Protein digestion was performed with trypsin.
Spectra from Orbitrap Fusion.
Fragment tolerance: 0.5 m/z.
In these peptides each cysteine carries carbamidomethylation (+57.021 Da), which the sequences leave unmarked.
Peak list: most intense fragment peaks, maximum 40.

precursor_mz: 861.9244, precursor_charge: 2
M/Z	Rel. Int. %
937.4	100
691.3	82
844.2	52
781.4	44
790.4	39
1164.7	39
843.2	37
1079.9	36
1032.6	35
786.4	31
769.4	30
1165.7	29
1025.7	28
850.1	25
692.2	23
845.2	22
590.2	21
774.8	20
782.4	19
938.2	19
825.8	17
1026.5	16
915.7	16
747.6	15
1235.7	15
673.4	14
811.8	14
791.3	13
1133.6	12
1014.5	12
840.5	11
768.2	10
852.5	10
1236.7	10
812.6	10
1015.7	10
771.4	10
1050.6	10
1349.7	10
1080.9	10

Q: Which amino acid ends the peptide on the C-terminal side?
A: Arginine, R.

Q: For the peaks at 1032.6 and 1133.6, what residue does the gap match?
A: Gap 101.0: threonine (T), residue mass 101.0.

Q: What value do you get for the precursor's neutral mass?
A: 1721.834 Da; that is (m/z − 1.00728) times 2.

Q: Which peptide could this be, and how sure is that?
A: SSAQNANIFVTSNDVR, confident

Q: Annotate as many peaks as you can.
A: {"y_5": 590.2, "y_6": 691.3, "y_7": 790.4, "y_8": 937.4, "y_9": 1050.6, "y_10": 1164.7, "y_11": 1235.7, "y_12": 1349.7, "b_8": 786.4, "b_10": 1032.6, "b_11": 1133.6, "b_8-H2O": 768.2, "b_8-NH3": 769.4, "b_10-H2O": 1014.5, "b_7 or y_6-H2O": 673.4, "y_6 isotope": 692.2, "y_7 isotope": 791.3, "y_8 isotope": 938.2, "y_10 isotope": 1165.7, "y_11 isotope": 1236.7}

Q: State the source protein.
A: Tyrosinase copper-binding domain-containing protein (KP509_03G064800, A0A8T2V7L2), residues 424 to 439.

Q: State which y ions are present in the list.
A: y5, y6, y7, y8, y9, y10, y11 and y12.

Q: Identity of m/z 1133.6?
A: m/z 1133.6 is due to b_11, that is, the first 11 residues (SSAQNANIFVT), charge 1+.